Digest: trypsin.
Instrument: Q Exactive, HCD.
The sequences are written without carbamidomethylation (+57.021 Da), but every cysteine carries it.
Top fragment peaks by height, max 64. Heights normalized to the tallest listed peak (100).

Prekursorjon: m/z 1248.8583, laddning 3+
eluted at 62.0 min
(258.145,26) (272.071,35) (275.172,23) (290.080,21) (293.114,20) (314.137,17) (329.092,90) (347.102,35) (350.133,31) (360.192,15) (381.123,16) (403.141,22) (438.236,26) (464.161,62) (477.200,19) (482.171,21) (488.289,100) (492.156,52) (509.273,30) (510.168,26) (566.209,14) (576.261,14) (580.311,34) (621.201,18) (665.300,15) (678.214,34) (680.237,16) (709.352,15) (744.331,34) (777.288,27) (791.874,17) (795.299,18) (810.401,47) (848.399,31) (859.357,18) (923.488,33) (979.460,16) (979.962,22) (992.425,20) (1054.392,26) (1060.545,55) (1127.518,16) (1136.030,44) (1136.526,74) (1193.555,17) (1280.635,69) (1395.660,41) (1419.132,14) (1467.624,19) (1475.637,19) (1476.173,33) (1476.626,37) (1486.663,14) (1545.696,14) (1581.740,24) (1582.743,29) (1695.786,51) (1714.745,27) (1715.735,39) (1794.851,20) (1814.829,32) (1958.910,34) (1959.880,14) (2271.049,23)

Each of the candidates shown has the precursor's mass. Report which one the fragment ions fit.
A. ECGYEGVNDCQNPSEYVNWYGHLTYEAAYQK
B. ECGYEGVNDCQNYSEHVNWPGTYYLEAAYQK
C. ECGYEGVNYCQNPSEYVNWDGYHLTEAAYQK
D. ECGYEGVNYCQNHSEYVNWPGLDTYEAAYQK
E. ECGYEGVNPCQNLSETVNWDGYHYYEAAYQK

Final answer: C, ECGYEGVNYCQNPSEYVNWDGYHLTEAAYQK.

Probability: 99%
What each peak is:
- 258.145: y2-NH3
- 272.071: b2-H2O
- 275.172: y2
- 290.080: b2
- 293.114: int(YE)
- 314.137: int(PSE)
- 329.092: b3-H2O
- 347.102: b3
- 350.133: int(GYE)
- 381.123: int(CGY)
- 403.141: int(CQN)
- 438.236: y3
- 477.200: int(PSEY)
- 482.171: a4
- 492.156: b4-H2O
- 509.273: y4
- 510.168: b4
- 566.209: int(NYCQ)
- 580.311: y5
- 621.201: b5-H2O
- 678.214: b6-H2O
- 709.352: y6
- 777.288: b7-H2O
- 795.299: b7
- 810.401: y7
- 848.399: y14^2
- 923.488: y8
- 979.460: y16^2
- 979.962: y16^2 13C
- 1054.392: b9-H2O
- 1060.545: y9
- 1127.518: y19-NH3^2
- 1136.030: y19^2
- 1136.526: y19^2 13C
- 1280.635: y11
- 1395.660: y12
- 1475.637: y24^2
- 1581.740: y13
- 1582.743: y13 13C
- 1695.786: y14
- 1794.851: y15
- 2271.049: y19